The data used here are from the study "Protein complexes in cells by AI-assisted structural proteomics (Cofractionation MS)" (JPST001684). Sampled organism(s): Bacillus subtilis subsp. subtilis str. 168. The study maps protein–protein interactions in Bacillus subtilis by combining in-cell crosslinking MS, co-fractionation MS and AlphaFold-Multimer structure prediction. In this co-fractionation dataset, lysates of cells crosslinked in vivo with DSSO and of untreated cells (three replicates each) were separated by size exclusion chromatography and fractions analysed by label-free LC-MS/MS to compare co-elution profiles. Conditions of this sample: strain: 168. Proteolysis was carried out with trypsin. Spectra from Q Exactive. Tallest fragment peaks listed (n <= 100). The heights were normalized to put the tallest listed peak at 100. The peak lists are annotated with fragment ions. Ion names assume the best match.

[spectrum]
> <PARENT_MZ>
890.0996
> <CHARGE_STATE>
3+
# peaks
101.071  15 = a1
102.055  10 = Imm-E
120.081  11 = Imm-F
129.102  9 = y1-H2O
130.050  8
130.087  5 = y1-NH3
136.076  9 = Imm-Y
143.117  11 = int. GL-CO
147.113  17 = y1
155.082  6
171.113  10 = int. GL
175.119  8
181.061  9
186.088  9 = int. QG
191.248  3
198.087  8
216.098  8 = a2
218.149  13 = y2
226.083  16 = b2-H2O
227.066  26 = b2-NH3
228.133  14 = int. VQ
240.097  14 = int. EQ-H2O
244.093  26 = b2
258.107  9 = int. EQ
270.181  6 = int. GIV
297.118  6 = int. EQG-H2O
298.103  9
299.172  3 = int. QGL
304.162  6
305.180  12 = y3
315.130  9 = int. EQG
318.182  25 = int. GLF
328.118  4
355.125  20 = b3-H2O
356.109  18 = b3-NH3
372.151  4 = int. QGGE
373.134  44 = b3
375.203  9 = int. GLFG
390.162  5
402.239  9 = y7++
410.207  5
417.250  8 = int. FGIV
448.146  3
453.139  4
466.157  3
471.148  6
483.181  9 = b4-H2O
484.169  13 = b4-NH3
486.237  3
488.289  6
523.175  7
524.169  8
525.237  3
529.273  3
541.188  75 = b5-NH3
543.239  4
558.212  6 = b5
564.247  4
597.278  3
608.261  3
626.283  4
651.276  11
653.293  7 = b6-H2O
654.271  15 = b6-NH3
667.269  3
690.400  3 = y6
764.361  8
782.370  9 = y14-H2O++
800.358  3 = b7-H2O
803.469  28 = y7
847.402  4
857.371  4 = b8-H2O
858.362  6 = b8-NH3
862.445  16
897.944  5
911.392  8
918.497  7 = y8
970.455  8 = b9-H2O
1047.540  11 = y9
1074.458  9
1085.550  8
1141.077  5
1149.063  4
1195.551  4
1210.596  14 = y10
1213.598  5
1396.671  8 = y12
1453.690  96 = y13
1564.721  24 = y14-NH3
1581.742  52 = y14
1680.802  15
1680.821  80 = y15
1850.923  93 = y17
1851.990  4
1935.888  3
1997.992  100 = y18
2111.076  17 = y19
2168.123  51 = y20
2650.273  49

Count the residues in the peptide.
A total of 24 residues.

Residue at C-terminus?
Lysine, symbol K.

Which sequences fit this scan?
- QDEQGLFGIVQGGEYEDLRTQSAK, probability 99%

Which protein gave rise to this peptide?
Queuine tRNA-ribosyltransferase (tgt, O32053), residues 183 to 206.

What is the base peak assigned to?
The peak at m/z 1997.992 belongs to y18, i.e. the last 18 residues (FGIVQGGEYEDLRTQSAK), charge 1+.